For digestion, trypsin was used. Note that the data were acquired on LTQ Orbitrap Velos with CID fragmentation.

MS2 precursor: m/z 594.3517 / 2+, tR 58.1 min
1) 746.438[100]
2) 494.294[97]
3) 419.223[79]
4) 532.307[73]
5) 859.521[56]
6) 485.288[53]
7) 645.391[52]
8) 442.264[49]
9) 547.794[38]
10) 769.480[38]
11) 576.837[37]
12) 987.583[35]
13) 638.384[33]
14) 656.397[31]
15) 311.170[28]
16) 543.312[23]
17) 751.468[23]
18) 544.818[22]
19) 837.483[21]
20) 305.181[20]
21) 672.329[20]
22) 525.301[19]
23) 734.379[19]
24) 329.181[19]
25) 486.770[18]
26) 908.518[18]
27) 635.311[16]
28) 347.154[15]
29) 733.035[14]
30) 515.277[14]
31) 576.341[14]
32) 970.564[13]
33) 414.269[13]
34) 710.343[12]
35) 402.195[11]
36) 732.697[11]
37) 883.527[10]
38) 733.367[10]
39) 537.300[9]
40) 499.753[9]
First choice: VTQLTILNSAK (almost certain)
Elemental formula: C52H94N14O17
Monoisotopic mass: 1186.6921 Da
Bond coverage: 8 of 10
Order not shown by the fragments: S9-K11
Ion assignments:
1) 746.438[100] y_7
2) 494.294[97] y_9++
3) 419.223[79] y_4
4) 532.307[73] y_5
5) 859.521[56] y_8
6) 485.288[53] y_9-H2O++
7) 645.391[52] y_6
8) 442.264[49] b_4
9) 547.794[38] n/a
10) 769.480[38] b_7
11) 576.837[37] n/a
12) 987.583[35] y_9
13) 638.384[33] b_6-H2O
14) 656.397[31] b_6
15) 311.170[28] b_3-H2O
16) 543.312[23] b_5
17) 751.468[23] b_7-H2O
18) 544.818[22] y_10++
19) 837.483[21] n/a
20) 305.181[20] y_3
21) 672.329[20] n/a
22) 525.301[19] b_5-H2O
23) 734.379[19] n/a
24) 329.181[19] b_3
25) 486.770[18] n/a
26) 908.518[18] n/a
27) 635.311[16] n/a
28) 347.154[15] n/a
29) 733.035[14] n/a
30) 515.277[14] y_5-NH3
31) 576.341[14] n/a
32) 970.564[13] n/a
33) 414.269[13] a_4
34) 710.343[12] n/a
35) 402.195[11] y_4-NH3
36) 732.697[11] n/a
37) 883.527[10] b_8
38) 733.367[10] n/a
39) 537.300[9] n/a
40) 499.753[9] n/a